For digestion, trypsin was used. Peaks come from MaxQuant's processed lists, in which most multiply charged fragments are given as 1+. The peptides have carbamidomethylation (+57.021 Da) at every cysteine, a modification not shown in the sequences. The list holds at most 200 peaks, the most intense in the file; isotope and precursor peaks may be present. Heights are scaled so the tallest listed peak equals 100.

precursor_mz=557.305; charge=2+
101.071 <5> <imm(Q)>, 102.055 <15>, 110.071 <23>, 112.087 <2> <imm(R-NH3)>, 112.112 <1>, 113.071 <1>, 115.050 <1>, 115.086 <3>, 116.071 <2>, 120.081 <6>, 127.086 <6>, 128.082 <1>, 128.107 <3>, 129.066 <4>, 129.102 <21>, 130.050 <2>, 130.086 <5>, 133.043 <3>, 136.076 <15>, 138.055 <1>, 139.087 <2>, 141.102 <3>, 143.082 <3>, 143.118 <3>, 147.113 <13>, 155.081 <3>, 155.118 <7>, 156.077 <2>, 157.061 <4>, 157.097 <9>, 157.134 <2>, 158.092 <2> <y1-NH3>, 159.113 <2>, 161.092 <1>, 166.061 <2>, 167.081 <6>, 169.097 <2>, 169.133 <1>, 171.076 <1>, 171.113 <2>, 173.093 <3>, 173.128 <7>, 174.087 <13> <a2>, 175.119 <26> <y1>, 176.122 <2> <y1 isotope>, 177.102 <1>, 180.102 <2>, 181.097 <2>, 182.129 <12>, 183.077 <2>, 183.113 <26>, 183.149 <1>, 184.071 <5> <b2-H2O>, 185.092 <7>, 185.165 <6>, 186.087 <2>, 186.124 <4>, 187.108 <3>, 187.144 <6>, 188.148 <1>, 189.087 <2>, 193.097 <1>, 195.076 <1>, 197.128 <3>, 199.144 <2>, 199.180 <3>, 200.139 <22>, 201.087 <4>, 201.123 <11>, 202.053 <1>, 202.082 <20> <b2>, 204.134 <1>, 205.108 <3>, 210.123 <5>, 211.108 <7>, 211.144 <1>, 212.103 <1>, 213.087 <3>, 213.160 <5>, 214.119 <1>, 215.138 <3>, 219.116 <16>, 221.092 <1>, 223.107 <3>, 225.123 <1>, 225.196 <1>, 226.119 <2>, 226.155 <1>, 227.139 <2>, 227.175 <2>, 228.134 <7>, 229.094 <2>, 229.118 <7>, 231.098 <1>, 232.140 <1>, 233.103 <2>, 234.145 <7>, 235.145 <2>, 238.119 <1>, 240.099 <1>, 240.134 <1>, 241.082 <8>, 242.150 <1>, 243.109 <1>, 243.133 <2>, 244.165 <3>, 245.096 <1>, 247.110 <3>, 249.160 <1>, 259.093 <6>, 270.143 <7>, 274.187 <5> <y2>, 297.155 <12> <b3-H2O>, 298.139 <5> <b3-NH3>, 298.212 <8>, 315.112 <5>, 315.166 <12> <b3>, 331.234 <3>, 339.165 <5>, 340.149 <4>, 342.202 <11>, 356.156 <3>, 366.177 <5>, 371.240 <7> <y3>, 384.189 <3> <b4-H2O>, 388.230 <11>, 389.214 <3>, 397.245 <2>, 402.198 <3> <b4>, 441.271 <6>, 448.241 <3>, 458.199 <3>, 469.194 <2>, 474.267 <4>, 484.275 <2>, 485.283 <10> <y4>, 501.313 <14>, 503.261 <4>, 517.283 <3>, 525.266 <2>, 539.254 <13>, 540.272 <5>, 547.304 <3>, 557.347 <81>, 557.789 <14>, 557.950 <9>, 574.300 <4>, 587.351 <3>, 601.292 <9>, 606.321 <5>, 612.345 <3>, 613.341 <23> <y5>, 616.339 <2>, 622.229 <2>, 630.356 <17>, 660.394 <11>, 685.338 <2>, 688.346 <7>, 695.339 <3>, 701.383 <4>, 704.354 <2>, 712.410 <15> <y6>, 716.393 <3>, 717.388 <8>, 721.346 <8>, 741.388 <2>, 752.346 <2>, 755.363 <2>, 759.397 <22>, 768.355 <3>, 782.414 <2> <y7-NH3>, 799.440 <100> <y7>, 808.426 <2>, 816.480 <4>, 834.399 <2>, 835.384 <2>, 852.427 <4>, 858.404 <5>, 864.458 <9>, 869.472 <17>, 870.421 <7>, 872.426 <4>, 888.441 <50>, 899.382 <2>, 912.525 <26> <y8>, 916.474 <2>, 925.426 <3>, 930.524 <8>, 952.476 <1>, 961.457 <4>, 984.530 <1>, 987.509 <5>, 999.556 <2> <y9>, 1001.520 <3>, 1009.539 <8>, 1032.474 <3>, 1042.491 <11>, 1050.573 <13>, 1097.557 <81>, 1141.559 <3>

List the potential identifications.
NSISVQNPVR, probability 0.99